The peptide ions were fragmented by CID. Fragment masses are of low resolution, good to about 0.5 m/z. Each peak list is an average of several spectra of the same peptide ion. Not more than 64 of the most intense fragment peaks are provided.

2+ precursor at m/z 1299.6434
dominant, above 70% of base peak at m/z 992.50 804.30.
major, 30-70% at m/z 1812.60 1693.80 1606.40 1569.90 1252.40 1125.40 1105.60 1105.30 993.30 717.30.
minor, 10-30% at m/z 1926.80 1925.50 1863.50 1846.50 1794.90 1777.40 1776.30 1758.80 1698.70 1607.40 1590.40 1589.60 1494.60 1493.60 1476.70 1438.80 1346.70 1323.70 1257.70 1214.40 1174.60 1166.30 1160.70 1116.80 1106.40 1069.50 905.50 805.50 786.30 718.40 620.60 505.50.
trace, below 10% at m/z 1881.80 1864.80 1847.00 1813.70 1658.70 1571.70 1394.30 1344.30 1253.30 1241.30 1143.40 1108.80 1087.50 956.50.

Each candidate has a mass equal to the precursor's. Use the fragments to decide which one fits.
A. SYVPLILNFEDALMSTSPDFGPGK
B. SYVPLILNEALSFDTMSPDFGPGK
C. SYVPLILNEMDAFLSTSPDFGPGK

C
Matched b and y ions: 16 for A, 13 for B and 24 for C.

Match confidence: almost certain
Peak annotations:
717.30,y7
718.40,y7 isotope
786.30,b7 or y8-H2O
804.30,y8
905.50,y9
992.50,y10
1087.50,y11-H2O
1105.60,y11
1106.40,y11 isotope
1125.40,y21++
1143.40,b10-NH3
1160.70,b10
1174.60,y22++
1252.40,y12
1253.30,y12 isotope
1257.70,b11-H2O
1323.70,y13
1346.70,b12
1438.80,y14
1476.70,b13-NH3
1493.60,b13
1494.60,b13 isotope
1569.90,y15
1589.60,b14-NH3
1590.40,b14-NH3 isotope
1693.80,b15
1698.70,y16
1794.90,b16
1812.60,y17
1813.70,y17 isotope
1864.80,b17-NH3
1881.80,b17